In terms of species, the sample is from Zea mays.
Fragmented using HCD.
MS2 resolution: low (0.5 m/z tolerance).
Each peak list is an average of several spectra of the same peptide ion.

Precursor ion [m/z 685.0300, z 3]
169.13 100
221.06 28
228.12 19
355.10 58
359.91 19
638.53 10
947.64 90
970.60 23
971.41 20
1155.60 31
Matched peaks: {"y8+": 970.60, "y10+ +NA": 1155.60}
Likeliest peptide: SFLPVPSAVNASVFESFVR
Posterior probability: 60%